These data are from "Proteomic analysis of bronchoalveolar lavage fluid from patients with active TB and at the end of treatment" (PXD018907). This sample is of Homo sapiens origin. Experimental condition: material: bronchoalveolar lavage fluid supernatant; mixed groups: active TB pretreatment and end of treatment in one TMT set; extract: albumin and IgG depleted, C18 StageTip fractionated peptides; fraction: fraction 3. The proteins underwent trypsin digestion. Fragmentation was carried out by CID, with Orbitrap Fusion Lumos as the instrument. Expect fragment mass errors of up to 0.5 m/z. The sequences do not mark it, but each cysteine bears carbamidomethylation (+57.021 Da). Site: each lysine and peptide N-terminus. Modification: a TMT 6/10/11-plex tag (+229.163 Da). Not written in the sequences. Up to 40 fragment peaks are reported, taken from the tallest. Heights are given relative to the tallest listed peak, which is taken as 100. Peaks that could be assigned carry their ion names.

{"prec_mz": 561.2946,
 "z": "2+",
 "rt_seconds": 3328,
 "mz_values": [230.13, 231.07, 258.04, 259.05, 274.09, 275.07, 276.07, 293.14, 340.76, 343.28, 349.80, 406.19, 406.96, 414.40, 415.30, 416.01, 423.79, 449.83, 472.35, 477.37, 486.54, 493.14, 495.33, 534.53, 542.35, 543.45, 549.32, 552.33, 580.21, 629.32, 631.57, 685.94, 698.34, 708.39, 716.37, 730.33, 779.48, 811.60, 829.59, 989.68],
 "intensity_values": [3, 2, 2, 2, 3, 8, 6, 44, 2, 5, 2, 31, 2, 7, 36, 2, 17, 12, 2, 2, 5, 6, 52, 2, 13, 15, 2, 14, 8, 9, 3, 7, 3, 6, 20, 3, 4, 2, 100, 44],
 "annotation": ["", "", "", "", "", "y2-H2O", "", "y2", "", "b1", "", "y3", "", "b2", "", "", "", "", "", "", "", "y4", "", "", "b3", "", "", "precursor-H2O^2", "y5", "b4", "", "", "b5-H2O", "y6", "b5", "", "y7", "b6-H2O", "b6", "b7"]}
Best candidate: IAQSSLCN
Certainty: 0.99
Competing matches: -
Modified residues: only the fixed ones; Theoretical neutral mass: 1120.5749 Da; Intensity explained: 64%; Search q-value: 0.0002; Protein match: Uteroglobin (SCGB1A1, P11684); Organism: Homo sapiens; Observed mass: 1120.575 Da